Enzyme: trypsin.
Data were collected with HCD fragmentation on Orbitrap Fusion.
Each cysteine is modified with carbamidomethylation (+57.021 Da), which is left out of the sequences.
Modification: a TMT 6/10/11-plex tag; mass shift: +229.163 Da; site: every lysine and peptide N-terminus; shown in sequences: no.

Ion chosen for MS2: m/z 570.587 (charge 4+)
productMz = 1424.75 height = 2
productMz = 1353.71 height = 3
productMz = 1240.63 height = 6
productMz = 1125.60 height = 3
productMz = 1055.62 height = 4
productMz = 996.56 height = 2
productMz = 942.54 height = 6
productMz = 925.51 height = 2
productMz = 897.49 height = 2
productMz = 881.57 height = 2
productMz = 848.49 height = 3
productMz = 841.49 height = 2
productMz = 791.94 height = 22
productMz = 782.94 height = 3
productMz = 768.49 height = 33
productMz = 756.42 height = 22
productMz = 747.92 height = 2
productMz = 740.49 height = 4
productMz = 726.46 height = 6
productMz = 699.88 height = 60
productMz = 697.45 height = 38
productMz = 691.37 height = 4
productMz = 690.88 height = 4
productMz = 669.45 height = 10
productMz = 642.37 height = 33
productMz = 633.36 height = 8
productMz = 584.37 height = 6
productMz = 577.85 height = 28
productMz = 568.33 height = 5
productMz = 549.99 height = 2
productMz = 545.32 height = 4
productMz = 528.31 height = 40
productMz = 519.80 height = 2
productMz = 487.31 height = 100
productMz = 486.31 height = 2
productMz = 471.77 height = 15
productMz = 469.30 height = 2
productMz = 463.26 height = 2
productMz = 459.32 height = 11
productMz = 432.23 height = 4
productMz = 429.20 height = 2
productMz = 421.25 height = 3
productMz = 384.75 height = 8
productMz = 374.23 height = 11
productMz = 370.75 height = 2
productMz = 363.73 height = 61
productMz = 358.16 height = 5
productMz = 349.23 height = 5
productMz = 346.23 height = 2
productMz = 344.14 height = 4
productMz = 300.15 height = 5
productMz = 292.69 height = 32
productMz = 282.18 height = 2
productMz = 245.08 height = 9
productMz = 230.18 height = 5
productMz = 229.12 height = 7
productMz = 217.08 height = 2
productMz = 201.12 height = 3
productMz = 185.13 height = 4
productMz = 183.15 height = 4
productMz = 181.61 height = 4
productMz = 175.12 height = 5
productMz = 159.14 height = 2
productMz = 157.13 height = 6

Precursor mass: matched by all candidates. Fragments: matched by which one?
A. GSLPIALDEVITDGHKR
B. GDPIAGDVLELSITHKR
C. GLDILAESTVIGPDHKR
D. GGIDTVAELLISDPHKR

The answer is A.

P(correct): 0.99
Marked peaks:
- y1, 175.12
- y4, 726.46
- y4 2+, 363.73
- y5, 841.49
- y5 2+, 421.25
- y6, 942.54
- y6 2+, 471.77
- y7, 1055.62
- y7 2+, 528.31
- y8 2+, 577.85
- y9 2+, 642.37
- y10 2+, 699.88
- y11 2+, 756.42
- y12 2+, 791.94
- y13 2+, 848.49
- b2, 374.23
- b3, 487.31
- b4, 584.37
- b5, 697.45
- b6, 768.49
- b7, 881.57
- y6-NH3, 925.51
- y6-NH3 2+, 463.26
- y7-NH3 2+, 519.80
- y9-H2O 2+, 633.36
- y10-H2O 2+, 690.88
- y10-NH3 2+, 691.37
- y11-NH3 2+, 747.92
- y12-H2O 2+, 782.94
- b3-H2O, 469.30
- a2, 346.23
- a3, 459.32
- a5, 669.45
- a6, 740.49
- int(IA-CO), 157.13
- int(IA), 185.13
- int(SL), 201.12
- int(TD), 217.08
- int(LD), 229.12
- int(DE), 245.08
- int(PIA), 282.18
- int(ALD), 300.15
- int(DEV), 344.14
- int(LDE), 358.16
- int(ALDE), 429.20